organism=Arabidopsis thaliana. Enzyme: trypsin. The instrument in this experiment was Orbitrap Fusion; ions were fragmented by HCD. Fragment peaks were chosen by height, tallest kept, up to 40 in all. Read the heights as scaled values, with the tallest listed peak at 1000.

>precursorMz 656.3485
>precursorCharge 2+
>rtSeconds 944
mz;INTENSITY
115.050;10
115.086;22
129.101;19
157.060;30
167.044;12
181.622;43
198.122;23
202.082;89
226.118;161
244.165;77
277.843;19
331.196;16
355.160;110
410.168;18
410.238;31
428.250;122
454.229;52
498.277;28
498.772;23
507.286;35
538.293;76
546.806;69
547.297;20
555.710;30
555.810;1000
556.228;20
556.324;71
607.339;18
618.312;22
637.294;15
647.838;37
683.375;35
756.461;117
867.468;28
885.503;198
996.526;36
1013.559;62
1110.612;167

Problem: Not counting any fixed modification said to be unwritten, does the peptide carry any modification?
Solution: The answer is no.

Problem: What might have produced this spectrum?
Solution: {"SNPQEVTKPSPK": "99%"}

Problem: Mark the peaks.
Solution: y2+ 244.165, y3+ 331.196, y4+ 428.250, y7+ 756.461, y8+ 885.503, y9+ 1013.559, y9++ 507.286, y10+ 1110.612, y10++ 555.810, b2+ 202.082, b5+ 556.228, y1-H2O+ 129.101, y4-H2O+ 410.238, y9-NH3+ 996.526, y9-H2O++ 498.277, y9-NH3++ 498.772, y10-H2O++ 546.806, y10-NH3++ 547.297, b4-NH3+ 410.168, b6-H2O+ 637.294, parent-NH3++ 647.838, internal PQ-CO 198.122, internal PQ 226.118, internal PQE 355.160, internal PQEV 454.229, internal PQEVTK 683.375

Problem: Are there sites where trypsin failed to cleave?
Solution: Count: 0.

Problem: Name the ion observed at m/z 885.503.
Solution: That peak, m/z 885.503, is y8+: the last 8 residues (EVTKPSPK), charge 1+.

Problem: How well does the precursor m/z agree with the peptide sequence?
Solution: That is an error of -0.4 ppm, since the calculated m/z is 656.3488.

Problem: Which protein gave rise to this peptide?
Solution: SH3 domain-containing protein 1 (SH3P1, Q9C865), residues 309 to 320.